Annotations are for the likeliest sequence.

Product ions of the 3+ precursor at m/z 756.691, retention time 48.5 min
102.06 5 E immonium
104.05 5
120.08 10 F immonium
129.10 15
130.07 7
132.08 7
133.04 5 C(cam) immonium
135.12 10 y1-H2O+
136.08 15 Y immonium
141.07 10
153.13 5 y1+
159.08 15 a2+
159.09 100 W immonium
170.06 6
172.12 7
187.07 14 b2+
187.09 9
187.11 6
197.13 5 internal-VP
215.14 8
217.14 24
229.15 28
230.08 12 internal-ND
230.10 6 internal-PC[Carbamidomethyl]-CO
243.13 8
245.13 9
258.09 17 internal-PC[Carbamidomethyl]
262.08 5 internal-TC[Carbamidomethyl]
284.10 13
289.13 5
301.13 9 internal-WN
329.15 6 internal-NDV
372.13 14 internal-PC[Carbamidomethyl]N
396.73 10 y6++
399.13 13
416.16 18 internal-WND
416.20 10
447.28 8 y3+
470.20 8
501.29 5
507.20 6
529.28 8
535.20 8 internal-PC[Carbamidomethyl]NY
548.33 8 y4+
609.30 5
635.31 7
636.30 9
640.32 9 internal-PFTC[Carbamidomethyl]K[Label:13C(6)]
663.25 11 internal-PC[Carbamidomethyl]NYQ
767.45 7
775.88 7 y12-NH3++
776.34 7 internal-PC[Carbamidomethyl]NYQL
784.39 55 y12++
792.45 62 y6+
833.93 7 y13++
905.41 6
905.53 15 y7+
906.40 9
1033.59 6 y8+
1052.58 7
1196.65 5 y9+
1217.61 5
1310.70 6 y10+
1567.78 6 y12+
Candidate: GEWNDVPC[Carbamidomethyl]NYQLPFTC[Carbamidomethyl]K[Label:13C(6)]K[Label:13C(6)] (99%)
Monoisotopic mass: 2267.0542 Da
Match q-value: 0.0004
Taxon: Mus musculus
Precursor neutral mass: 2267.051 Da
Order not fixed by the main ion series: G1-E2, W3-D5, P7-C8, P13-F14, C16-K17

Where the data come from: Species sampled: Mus musculus. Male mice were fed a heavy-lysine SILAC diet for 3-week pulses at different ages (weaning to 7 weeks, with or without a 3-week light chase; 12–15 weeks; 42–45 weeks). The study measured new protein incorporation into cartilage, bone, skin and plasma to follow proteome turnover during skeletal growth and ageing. Recorded for this sample: treatment: pulsed SILAC heavy lysine diet. Proteolysis was carried out with trypsin. The peptide ions were fragmented by HCD.